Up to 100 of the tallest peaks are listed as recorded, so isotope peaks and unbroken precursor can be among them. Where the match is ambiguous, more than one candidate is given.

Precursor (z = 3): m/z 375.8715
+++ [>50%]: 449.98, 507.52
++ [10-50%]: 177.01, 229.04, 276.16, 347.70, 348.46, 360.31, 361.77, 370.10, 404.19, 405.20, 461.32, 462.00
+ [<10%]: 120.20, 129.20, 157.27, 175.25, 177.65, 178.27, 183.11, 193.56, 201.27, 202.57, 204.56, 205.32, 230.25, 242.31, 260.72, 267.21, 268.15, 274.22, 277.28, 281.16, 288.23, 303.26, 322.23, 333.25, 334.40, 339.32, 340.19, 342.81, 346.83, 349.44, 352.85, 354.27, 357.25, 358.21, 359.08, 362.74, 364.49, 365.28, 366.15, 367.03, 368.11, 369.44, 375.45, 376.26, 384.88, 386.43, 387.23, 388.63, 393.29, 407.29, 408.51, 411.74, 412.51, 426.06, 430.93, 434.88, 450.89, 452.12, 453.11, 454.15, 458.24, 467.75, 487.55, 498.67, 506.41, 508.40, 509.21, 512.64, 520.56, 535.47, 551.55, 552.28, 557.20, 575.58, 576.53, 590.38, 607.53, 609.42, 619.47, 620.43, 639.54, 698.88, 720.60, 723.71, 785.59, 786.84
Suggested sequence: GFKELFQTR
How sure: 0.99
Calculated monoisotopic mass: 1124.5978 Da; Matched intensity: 27%; Bond coverage: 4 of 8; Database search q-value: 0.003; Protein: Proliferation marker protein Ki-67 (MKI67, P46013); Residues: 1590-1598; Protein's organism: Homo sapiens; Observed mass: 1124.593 Da; Peptide ends: one end was not made by the enzyme; Stretches of unproven order: G1-F2, E4-F6, T8-R9
Peak identities: F immonium 120.20, a2 177.01, y2 or y4^2 276.16, b3 333.25, b6-18^2 352.85, b6^2 361.77, p-18^3 370.10, y3 404.19, y3 iso1 405.20, b7^2 426.06, y7^2 461.32

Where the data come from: Taxonomy: Homo sapiens. The proteins underwent trypsin digestion. Measured on LTQ Orbitrap Velos (CID). Fragment m/z values are accurate only to about 0.5.